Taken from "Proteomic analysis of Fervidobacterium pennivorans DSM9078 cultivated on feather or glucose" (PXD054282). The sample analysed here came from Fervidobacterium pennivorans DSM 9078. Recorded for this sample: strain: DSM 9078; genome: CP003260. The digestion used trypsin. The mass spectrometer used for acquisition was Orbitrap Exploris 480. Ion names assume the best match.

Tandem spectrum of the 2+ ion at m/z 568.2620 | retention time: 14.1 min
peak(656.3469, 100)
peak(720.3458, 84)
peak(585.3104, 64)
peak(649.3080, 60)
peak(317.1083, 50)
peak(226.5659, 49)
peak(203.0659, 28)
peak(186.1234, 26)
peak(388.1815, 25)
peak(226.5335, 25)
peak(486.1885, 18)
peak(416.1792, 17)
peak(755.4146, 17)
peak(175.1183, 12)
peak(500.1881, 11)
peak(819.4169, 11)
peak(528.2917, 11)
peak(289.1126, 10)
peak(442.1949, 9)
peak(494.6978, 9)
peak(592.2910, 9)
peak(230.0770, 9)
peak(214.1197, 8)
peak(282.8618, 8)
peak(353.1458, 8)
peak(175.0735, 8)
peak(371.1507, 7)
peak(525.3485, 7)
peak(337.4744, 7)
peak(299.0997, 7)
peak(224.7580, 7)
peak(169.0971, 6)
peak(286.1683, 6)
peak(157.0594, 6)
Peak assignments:
175.07,a2
175.12,y1
203.07,b2
289.11,a3
299.10,b3-H2O
317.11,b3
388.18,a4
416.18,b4
528.29,y6-CH4SO
585.31,y7-CH4SO
592.29,y6
649.31,y7
656.35,y8-CH4SO
720.35,y8
755.41,y9-CH4SO
819.42,y9
Sequence: SDNVAGGAM[+15.9949]AAR (99%)
Modified residues: oxidation on M9
Molecular formula: C43H74N16O18S
Precursor error: +0.6 ppm
Share of listed intensity explained: 69%
Protein: Monosaccharide ABC transporter substrate-binding protein, CUT2 family (Ferpe_0154, H9U9W4)
Position in protein: 121-132
Protein's organism: Fervidobacterium pennivorans
Precursor neutral mass: 1134.509 Da
Peptide ends: one end was not made by the enzyme
Residues whose order the peaks leave open: S1-D2, G7-A11